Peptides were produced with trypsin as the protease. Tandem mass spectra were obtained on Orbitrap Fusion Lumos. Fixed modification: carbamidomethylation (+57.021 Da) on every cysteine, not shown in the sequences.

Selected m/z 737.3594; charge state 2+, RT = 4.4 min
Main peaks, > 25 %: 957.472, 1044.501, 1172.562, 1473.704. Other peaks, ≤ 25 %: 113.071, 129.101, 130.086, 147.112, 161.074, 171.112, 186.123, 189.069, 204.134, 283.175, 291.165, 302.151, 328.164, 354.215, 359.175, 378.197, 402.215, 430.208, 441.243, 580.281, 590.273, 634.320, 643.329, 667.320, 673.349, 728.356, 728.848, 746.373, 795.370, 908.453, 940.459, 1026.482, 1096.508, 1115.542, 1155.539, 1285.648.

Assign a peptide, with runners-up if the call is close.
- GMLGASPNRPDSSGK [confident]

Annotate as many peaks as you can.
147.112 y1 | 204.134 y2 | 291.165 y3 | 378.197 y4 | 590.273 y6 | 746.373 y7 | 957.472 y9 | 1044.501 y10 | 1115.542 y11 | 1172.562 y12 | 1285.648 y13 | 643.329 y13^2+ | 189.069 b2 | 302.151 b3 | 359.175 b4 | 430.208 b5 | 1096.508 b11 | 129.101 y1-H2O | 130.086 y1-NH3 | 186.123 y2-H2O | 940.459 y9-NH3 | 1026.482 y10-H2O | 1155.539 y12-NH3 | 634.320 y13-H2O^2+ | 161.074 a2 | 402.215 a5 | 728.356 parent-H2O^2+ | 728.848 parent-NH3^2+ | 1473.704 parent | 171.112 internal LG | 580.281 internal PNRPD

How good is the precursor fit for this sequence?
Taking 737.3594 as the calculated m/z, the error equals 0.0 ppm.